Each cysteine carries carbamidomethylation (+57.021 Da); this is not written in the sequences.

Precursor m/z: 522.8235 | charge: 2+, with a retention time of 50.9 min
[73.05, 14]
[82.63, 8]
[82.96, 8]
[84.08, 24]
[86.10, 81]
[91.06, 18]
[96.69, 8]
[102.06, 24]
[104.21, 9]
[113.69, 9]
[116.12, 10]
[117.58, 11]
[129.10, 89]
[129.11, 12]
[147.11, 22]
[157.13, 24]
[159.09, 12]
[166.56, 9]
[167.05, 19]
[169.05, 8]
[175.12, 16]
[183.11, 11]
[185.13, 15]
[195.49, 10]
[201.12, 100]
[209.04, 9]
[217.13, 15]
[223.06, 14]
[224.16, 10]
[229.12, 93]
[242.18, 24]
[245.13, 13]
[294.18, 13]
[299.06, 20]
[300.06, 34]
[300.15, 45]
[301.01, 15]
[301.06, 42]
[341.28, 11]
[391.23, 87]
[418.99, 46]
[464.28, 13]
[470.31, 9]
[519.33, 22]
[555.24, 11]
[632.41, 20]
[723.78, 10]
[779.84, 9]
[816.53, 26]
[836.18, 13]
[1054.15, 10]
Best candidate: VEAIIKPFK
Confidence: 0.99
PTMs: none
Calculated monoisotopic mass: 1043.6379 Da
Mass error: -5.2 ppm
Intensity explained: 61%
Bond coverage: 7 of 8
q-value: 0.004
Organism: Nitrospira moscoviensis
Precursor neutral mass: 1043.632 Da
Peptide ends: one end was not made by the enzyme
Identified fragments:
[73.05, 14] ?
[82.63, 8] ?
[82.96, 8] ?
[84.08, 24] Imm-K-NH3
[86.10, 81] Imm-L/I
[91.06, 18] ?
[96.69, 8] ?
[102.06, 24] Imm-E
[104.21, 9] ?
[113.69, 9] ?
[116.12, 10] ?
[117.58, 11] ?
[129.10, 89] y1-H2O+
[129.11, 12] ?
[147.11, 22] y1+
[157.13, 24] AI-CO internal
[159.09, 12] ?
[166.56, 9] ?
[167.05, 19] ?
[169.05, 8] ?
[175.12, 16] ?
[183.11, 11] ?
[185.13, 15] AI internal
[195.49, 10] ?
[201.12, 100] a2+
[209.04, 9] ?
[217.13, 15] PF-CO internal
[223.06, 14] ?
[224.16, 10] ?
[229.12, 93] b2+
[242.18, 24] IK internal
[245.13, 13] PF internal
[294.18, 13] y2+
[299.06, 20] ?
[300.06, 34] ?
[300.15, 45] b3+
[301.01, 15] ?
[301.06, 42] ?
[341.28, 11] ?
[391.23, 87] y3+
[418.99, 46] ?
[464.28, 13] ?
[470.31, 9] ?
[519.33, 22] y4+
[555.24, 11] ?
[632.41, 20] y5+
[723.78, 10] ?
[779.84, 9] ?
[816.53, 26] y7+
[836.18, 13] ?
[1054.15, 10] ?

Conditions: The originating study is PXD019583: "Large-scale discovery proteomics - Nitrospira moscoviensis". The sample was prepared from Nitrospira moscoviensis. Enzymatic digestion was performed using trypsin. Measurements were performed with Q Exactive as the instrument.